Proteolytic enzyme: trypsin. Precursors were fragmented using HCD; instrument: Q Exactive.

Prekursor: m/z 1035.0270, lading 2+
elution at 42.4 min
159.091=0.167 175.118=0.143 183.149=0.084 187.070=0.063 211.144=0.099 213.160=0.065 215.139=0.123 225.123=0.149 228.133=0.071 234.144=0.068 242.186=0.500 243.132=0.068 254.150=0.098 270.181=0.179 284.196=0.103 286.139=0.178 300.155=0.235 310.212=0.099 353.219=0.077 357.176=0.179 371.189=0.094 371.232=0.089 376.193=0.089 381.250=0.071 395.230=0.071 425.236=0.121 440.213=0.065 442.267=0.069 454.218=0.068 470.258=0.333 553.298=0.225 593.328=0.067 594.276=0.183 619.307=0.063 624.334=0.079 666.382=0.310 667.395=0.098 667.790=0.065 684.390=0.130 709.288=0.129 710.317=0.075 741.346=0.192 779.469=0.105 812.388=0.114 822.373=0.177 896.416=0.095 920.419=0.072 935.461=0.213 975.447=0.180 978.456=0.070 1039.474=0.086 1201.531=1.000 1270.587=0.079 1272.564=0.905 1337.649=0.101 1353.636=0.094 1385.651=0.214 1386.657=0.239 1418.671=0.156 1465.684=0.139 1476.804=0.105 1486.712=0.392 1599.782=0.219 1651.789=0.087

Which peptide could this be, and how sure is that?
GEVALLTIAPEYAFGSSESK
Estimated confidence: very high, 99%

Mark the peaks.
mz,ion
234.144,y2
594.276,y6
741.346,y7
812.388,y8
975.447,y9
1201.531,y11
1272.564,y12
1385.651,y13
1486.712,y14
1599.782,y15
187.070,b2
286.139,b3
357.176,b4
470.258,b5
684.390,b7
666.382,b7-18
779.469,b8-18
442.267,a5
215.139,int. LT
284.196,int. VAL
300.155,int. EVA
1386.657,y13+i

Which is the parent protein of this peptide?
peptidylprolyl isomerase (LOC104248557, A0A1U7YWK1, Nicotiana sylvestris), residues 342 to 361; it is shared, with other genes numbering 3.

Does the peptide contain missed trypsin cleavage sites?
It has none.

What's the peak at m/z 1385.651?
The peak at m/z 1385.651 comes from y13, that is, the last 13 residues (IAPEYAFGSSESK), charge 1+.